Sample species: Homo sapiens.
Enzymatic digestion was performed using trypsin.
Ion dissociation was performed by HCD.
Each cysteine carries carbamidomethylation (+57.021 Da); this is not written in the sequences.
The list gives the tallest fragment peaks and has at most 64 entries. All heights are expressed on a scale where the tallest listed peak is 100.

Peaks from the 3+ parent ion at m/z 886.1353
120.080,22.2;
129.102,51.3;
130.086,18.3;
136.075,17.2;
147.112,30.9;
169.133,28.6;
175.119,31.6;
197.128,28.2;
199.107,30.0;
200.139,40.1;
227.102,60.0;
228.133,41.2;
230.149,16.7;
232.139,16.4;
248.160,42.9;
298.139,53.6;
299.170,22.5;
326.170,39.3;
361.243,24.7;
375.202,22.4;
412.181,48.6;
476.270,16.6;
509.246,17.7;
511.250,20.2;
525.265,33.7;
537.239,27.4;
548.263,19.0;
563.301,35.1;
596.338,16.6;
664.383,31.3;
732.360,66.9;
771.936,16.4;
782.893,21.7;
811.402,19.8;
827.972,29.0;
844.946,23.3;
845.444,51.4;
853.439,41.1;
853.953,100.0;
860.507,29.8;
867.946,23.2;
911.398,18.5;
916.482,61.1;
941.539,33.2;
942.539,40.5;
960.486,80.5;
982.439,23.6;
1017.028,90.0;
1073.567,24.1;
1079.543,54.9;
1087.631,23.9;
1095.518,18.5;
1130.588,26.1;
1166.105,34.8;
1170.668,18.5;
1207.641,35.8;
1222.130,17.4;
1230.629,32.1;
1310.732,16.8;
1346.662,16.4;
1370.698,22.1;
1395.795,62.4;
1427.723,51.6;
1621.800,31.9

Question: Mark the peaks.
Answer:
m/z 136.075: imm Y
m/z 169.133: a2
m/z 175.119: y1
m/z 197.128: b2
m/z 199.107: int. PE-CO
m/z 200.139: int. NI-CO
m/z 227.102: int. PE
m/z 228.133: int. NI
m/z 232.139: y2
m/z 298.139: int. PEA
m/z 299.170: int. ANI
m/z 326.170: b3
m/z 412.181: int. PEAN
m/z 511.250: b5
m/z 525.265: int. PEANI
m/z 732.360: y7
m/z 782.893: y14^2
m/z 811.402: y15^2
m/z 845.444: y8
m/z 867.946: y16^2
m/z 916.482: y9
m/z 960.486: y18^2
m/z 1017.028: y19^2
m/z 1073.567: y20^2
m/z 1079.543: y10
m/z 1130.588: y21^2
m/z 1166.105: y22^2
m/z 1207.641: y11
m/z 1230.629: y23^2
m/z 1370.698: y12
m/z 1427.723: y13
m/z 1621.800: y15

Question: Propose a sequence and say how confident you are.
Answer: VPEANILGQIGHGYKYAIGSLNEGR (prob. 0.99)

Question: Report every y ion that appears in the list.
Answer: y1, y2, y7, y8, y9, y10, y11, y12, y13, y14, y15, y16, y18, y19, y20, y21, y22 and y23.

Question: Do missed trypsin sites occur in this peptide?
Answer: 1, after K15.

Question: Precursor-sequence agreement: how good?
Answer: theoretical_mz=886.1329; error=+2.7 ppm.

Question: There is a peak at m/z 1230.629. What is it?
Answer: The identity of the m/z 1230.629 peak is y23^2: the last 23 residues (EANILGQIGHGYKYAIGSLNEGR), charge 2+.